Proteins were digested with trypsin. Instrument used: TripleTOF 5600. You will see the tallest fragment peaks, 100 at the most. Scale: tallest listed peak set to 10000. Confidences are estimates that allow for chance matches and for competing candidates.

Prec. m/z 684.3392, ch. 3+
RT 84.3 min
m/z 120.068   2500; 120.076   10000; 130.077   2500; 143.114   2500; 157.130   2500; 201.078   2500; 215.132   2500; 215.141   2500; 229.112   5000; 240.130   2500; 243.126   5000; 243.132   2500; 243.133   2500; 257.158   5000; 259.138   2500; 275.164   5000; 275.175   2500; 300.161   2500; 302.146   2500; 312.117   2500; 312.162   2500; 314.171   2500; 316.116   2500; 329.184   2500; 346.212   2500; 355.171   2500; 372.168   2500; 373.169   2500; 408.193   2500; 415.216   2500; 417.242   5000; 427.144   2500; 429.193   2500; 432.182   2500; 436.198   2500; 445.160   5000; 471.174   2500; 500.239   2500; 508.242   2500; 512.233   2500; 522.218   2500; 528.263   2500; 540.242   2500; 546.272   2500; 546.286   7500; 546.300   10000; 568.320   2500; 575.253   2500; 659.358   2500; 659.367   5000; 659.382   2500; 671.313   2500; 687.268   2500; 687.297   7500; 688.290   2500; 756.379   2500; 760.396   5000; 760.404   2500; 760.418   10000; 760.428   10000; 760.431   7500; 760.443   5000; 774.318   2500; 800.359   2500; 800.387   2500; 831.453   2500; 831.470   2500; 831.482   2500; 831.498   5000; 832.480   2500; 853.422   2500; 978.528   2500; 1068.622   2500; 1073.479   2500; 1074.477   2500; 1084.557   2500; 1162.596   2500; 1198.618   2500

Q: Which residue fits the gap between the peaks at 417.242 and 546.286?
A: The residue mass of glutamate (E) is 129.043, which matches the gap of 129.044.

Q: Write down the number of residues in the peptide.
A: Number of residues: 19.

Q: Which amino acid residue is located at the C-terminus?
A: Lysine, written K.

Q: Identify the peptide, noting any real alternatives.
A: LEEAEDLASDFATLEAAQK (0.99)

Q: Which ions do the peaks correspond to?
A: 215.141 -> a2+; 243.133 -> b2+; 257.158 -> y2-H2O+; 275.175 -> y2+; 329.184 -> y3-NH3+; 346.212 -> y3+; 417.242 -> y4+; 546.286 -> y5+; 659.367 -> y6+; 760.418 -> y7+; 800.359 -> b7+; 831.453 -> y8+; 978.528 -> y9+; 1073.479 -> b10+; 1074.477 -> b10+ isotope; 1162.596 -> y11-H2O+

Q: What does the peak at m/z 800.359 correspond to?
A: At m/z 800.359 the ion is b7+, which denotes the first 7 residues (LEEAEDL), charge 1+.

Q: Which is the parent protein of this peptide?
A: Nop domain-containing protein (CHLRE_10g441400v5, A0A2K3DAI9), residues 22 to 40.